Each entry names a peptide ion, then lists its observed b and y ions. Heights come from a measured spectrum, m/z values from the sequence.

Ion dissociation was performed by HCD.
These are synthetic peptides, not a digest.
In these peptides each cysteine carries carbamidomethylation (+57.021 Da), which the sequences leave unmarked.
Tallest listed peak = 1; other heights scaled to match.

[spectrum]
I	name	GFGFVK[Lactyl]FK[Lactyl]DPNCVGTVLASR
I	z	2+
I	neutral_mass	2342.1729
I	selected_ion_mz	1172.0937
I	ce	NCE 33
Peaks
175.119 [1.00] [y1]
205.097 [0.28] [b2]
262.119 [0.61] [b3]
333.188 [0.29] [y3]
409.187 [0.32] [b4]
446.272 [0.65] [y4]
508.255 [0.30] [b5]
545.341 [0.42] [y5]
703.410 [0.74] [y7]
708.372 [0.27] [b6]
802.478 [0.26] [y8]
855.440 [0.23] [b7]

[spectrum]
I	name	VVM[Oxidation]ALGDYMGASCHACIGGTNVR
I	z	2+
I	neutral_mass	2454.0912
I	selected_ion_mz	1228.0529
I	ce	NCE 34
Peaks
175.119 [0.47] [y1]
199.144 [0.39] [b2]
274.187 [0.12] [y2]
346.180 [1.00] [b3]
417.217 [0.41] [b4]
546.299 [0.13] [y5]
603.321 [0.99] [y6]
716.405 [0.37] [y7]
934.895 [0.12] [y17++]
1211.543 [0.24] [b12]
1868.784 [0.31] [y17]

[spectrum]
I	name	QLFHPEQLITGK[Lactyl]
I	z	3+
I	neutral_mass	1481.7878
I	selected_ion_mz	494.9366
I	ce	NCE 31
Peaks
110.071 [1.00] [y1++]
242.150 [0.18] [b2]
376.690 [0.04] [b6++]
377.203 [0.12] [y3]
479.266 [0.75] [y8++]
490.287 [0.62] [y4]
526.277 [0.02] [b4]
547.796 [0.27] [y9++]
603.371 [0.44] [y5]
621.330 [0.17] [y10++]
731.430 [0.12] [y6]
752.373 [0.11] [b6]
860.472 [0.06] [y7]
957.525 [0.40] [y8]
993.515 [0.08] [b8]

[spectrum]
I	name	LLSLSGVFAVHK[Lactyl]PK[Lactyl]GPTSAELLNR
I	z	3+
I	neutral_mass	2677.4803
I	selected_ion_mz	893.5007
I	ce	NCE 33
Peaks
175.119 [0.08] [y1]
227.175 [0.28] [b2]
289.162 [0.04] [y2]
314.207 [0.18] [b3]
402.246 [0.03] [y3]
515.330 [0.05] [y4]
644.373 [0.03] [y5]
677.870 [0.07] [y12++]
715.410 [0.05] [y6]
777.928 [0.08] [y13++]
802.442 [0.06] [y7]
846.457 [0.14] [y14++]
895.992 [0.03] [y15++]
931.510 [0.03] [y16++]
1000.542 [0.12] [y9]
1005.044 [0.12] [y17++]
1054.579 [0.03] [y18++]
1057.564 [0.21] [y10]
1083.089 [0.14] [y19++]
1126.605 [0.19] [y20++]
1183.147 [0.04] [y21++]
1226.663 [0.20] [y22++]
1257.680 [0.04] [y11]
1283.205 [0.03] [y23++]
1354.733 [1.00] [y12]
1554.849 [0.19] [y13]
1691.907 [0.11] [y14]
1790.976 [0.02] [y15]